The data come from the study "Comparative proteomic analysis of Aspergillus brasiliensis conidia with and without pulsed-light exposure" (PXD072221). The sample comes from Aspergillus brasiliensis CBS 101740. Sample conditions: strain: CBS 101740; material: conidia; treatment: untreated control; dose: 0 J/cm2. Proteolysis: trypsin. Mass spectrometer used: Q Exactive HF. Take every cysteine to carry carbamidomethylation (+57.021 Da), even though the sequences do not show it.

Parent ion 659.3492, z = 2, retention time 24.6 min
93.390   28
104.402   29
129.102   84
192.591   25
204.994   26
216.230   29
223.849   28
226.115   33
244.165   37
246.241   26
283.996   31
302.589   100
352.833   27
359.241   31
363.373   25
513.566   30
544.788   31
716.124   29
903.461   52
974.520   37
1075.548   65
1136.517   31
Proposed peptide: KNTAGAFGPDLAR (very likely)
Mods: none
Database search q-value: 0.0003
Protein match: Sphingolipid long chain base-responsive protein PIL1 (ASPBRDRAFT_673367, A0A1L9UMG1)
Location: 45-57
Organism: Aspergillus brasiliensis
Neutral mass: 1316.684 Da
Order not shown by the fragments: K1-N2, G5-D10, L11-R13
Explained peaks:
y3	359.241
y9	903.461
y10	974.520
y11	1075.548
b2-NH3	226.115